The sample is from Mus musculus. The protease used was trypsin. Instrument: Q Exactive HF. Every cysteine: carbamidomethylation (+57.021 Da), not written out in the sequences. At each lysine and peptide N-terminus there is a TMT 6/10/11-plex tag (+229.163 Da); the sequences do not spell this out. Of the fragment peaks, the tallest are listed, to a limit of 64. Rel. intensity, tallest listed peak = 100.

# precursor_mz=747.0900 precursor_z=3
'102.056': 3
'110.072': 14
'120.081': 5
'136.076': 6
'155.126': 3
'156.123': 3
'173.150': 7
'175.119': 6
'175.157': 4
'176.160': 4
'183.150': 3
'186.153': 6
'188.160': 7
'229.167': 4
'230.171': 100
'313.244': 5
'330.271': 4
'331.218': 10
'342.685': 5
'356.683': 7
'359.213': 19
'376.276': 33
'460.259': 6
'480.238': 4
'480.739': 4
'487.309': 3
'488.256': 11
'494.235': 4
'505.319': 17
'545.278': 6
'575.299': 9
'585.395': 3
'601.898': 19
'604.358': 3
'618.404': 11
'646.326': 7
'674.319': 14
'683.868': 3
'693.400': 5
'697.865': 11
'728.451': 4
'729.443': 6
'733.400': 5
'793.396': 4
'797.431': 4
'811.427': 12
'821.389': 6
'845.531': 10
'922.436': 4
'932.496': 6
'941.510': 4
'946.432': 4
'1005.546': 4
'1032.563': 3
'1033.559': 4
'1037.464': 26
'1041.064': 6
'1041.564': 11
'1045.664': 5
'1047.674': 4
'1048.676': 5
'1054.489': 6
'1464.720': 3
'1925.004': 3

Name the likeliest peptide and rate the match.
EEGEFTDKVQIEK - firm

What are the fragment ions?
y1 376.276
y2 505.319
y3 618.404
y5 845.531
y6(2+) 601.898
b1 359.213
b2 488.256
b3 545.278
b4 674.319
b5 821.389
b6 922.436
b7 1037.464
b8(2+) 697.865
b10(2+) 811.427
b12(2+) 932.496
y2-18 487.309
y4-18 728.451
a1 331.218
a2 460.259
a4 646.326
a5 793.396
int KVQ 585.395
imm E 102.056
imm F 120.081
intact tag 230.171

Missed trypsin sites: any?
1, C-terminal to K8.

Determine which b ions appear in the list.
b1, b2, b3, b4, b5, b6, b7, b8, b10 and b12.

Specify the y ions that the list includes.
y1, y2, y3, y5 and y6.